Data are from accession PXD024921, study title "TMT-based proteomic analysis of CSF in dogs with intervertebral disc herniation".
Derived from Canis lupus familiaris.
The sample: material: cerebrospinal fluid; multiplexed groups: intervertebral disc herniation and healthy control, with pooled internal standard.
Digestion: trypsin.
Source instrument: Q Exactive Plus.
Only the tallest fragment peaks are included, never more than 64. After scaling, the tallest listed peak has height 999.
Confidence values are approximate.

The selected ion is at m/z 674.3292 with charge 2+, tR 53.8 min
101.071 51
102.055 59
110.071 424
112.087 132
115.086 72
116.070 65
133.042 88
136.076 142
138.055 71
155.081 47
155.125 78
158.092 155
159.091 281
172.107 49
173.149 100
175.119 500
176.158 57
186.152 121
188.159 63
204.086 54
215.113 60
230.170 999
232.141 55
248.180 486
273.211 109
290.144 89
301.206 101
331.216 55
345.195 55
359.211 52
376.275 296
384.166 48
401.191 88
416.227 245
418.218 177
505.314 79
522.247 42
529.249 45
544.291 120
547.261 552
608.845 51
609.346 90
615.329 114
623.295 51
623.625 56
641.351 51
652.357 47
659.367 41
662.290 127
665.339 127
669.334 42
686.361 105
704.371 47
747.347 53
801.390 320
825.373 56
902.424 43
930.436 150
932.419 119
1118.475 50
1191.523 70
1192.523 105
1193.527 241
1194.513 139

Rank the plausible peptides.
[+229.1629]-ADQAAN[+0.9840]EWGR (confidence 0.99)

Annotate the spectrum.
230.170 = cleaved tag; 547.261 = y4+; 175.119 = y1+; 801.390 = b6+; 159.091 = immonium W; 418.218 = y3+; 158.092 = y1-NH3+; 930.436 = b7+; 112.087 = immonium R-NH3; 662.290 = y5+; 544.291 = b3+; 932.419 = y8+; 615.329 = b4+; 273.211 = a1+; 686.361 = b5+; 301.206 = b1+; 401.191 = y3-NH3+; 215.113 = y2-NH3+; 102.055 = immonium E; 232.141 = y2+; 101.071 = immonium Q; 529.249 = y4-H2O+; 669.334 = b5-NH3+

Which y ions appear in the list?
y1, y2, y3, y4, y5 and y8.

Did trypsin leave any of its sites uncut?
Zero.